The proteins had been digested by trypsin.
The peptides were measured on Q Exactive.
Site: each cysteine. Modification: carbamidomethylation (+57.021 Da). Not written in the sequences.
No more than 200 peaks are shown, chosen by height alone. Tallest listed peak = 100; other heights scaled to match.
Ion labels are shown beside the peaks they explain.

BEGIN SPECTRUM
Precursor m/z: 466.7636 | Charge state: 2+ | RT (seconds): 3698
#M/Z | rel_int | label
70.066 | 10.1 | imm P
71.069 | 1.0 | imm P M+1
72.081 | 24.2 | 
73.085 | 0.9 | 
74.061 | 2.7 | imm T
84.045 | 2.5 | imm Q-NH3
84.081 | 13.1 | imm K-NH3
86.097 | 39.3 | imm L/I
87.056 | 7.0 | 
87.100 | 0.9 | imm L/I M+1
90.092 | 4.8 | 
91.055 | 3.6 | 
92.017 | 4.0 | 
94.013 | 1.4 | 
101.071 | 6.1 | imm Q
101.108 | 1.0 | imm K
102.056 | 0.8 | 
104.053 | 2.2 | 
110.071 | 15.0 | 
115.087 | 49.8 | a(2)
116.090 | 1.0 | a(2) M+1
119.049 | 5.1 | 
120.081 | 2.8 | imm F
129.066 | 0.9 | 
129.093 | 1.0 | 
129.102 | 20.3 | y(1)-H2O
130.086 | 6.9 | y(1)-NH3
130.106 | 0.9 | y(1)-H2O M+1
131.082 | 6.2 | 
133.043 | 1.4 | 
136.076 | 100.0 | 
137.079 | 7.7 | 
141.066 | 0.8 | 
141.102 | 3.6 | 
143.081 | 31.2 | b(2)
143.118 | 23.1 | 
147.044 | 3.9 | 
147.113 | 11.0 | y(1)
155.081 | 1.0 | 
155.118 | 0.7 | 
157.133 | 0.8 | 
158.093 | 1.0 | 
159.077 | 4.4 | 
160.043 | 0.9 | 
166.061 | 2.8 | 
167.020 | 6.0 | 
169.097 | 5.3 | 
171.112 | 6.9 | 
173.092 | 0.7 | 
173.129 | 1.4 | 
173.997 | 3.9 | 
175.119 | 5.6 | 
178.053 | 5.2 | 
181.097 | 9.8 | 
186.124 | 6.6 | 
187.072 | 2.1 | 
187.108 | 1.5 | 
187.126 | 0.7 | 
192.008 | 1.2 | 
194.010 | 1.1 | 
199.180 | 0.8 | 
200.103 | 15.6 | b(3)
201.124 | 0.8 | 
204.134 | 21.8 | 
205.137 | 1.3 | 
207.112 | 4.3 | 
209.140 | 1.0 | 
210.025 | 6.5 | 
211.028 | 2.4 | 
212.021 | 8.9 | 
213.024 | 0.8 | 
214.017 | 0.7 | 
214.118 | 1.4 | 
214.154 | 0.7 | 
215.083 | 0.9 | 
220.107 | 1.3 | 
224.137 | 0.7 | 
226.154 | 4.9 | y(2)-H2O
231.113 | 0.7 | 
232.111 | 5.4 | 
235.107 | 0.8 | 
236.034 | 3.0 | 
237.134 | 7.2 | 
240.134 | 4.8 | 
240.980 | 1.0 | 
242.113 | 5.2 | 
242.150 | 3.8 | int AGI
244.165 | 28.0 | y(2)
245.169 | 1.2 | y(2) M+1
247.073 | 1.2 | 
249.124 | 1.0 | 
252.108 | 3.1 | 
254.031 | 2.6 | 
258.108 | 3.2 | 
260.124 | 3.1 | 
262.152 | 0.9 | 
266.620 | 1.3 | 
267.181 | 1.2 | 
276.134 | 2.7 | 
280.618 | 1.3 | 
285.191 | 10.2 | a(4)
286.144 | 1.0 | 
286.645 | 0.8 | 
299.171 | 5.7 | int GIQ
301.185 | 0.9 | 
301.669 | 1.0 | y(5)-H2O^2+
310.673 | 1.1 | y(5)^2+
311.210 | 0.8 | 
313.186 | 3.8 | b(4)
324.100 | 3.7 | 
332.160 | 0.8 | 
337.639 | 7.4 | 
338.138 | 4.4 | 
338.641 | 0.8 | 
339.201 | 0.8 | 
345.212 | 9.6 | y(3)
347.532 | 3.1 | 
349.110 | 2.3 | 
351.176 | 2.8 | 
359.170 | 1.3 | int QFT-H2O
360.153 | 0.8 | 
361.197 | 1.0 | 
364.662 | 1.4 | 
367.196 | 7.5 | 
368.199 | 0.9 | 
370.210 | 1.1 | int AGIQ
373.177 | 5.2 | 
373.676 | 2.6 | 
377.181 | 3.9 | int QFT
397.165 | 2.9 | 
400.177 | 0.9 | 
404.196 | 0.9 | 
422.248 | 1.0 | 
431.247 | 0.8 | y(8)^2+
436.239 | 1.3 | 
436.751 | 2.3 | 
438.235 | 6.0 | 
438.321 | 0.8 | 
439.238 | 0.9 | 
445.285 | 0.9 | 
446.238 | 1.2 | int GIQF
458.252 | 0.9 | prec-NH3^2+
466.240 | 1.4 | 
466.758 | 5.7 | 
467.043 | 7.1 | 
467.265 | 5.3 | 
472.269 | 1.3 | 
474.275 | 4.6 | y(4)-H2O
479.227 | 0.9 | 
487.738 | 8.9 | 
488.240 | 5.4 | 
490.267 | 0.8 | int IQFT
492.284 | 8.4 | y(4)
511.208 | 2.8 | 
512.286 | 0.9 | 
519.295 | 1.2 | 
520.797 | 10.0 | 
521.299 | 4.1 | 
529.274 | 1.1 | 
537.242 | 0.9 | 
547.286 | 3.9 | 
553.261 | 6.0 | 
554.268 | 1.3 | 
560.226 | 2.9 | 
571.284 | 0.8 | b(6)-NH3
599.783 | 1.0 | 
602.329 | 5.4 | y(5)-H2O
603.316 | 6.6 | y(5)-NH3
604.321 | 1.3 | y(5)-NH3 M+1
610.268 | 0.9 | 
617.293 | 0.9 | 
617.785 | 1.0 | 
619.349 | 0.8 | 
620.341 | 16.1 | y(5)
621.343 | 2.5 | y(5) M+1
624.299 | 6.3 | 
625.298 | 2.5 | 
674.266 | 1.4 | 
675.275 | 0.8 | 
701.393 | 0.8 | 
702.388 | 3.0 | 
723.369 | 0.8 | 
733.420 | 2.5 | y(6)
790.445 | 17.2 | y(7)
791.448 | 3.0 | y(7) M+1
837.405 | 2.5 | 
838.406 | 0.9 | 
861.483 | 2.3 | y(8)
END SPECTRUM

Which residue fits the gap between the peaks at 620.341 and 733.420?
The gap is 113.079, which matches leucine or isoleucine (L/I), residue mass 113.084.

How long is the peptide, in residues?
Its length is 9 residues.

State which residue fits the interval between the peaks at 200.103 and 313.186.
gap=113.083; residue=leucine or isoleucine (L/I); residue mass=113.084

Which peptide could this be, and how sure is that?
AAGIQFTPK
How sure: very strong
Another precursor seems to contribute: YCVHNVADAYGK, charge 3, m/z 466.22; its peaks: y(2) 204.13, b(2) 324.10, y(3) 367.20, y(4) 438.24, y(5) 553.26, b(4) 560.23, y(6) 624.30, b(5) 674.27, y(7) 723.37, y(8) 837.41